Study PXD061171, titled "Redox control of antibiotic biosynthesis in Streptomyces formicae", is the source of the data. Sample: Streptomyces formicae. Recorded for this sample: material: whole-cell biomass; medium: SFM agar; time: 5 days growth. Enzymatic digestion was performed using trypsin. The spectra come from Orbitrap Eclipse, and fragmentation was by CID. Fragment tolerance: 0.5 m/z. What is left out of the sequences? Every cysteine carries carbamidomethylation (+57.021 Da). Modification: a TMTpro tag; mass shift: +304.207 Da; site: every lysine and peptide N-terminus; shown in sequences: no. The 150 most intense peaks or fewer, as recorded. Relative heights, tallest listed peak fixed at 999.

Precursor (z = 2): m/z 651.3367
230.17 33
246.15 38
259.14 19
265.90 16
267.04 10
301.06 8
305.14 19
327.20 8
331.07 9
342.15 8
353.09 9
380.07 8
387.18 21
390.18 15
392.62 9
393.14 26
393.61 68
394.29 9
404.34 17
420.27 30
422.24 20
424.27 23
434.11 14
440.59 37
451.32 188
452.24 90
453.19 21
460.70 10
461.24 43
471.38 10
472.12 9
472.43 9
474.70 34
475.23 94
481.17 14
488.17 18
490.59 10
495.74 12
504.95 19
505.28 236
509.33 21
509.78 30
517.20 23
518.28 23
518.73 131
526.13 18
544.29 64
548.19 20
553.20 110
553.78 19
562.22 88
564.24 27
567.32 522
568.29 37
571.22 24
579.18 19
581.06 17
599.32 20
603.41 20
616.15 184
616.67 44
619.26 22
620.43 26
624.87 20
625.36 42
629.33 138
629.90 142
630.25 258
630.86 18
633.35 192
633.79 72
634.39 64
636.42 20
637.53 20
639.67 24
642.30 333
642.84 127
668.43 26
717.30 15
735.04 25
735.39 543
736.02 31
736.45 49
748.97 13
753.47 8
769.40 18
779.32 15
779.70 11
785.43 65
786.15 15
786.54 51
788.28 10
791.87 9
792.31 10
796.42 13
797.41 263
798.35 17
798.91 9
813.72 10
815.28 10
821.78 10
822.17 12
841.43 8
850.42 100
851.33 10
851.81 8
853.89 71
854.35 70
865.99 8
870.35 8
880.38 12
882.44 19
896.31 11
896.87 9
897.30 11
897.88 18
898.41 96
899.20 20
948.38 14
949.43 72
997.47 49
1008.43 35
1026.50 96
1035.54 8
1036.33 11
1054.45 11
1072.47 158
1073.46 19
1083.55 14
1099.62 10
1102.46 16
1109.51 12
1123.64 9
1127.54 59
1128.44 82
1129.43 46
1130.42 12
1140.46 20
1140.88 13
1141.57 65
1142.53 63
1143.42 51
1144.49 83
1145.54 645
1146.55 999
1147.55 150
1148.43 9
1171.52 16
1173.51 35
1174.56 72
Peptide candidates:
- FDTETQTR (confidence 0.99)
Modified residues: only the fixed ones; Formula: C49[13C]7H89N13[15N]2O20; Calculated mass: 1300.6584 Da; Backbone bonds with an ion: 7 of 7; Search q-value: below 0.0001; From protein: Ig-like domain repeat protein (KY5_5117, A0A291QFC0); Neutral mass: 1300.659 Da; Residues whose order the peaks leave open: none
Assigned peaks: 387.18 y3-NH3; 424.27 a1; 452.24 b1; 453.19 b1 isotope; 505.28 y4; 567.32 b2; 568.29 b2 isotope; 642.30 p-H2O++; 668.43 b3; 735.39 y6; 797.41 b4; 798.35 b4 isotope; 850.42 y7; 851.33 y7 isotope; 898.41 b5; 1008.43 b6-H2O; 1026.50 b6; 1127.54 b7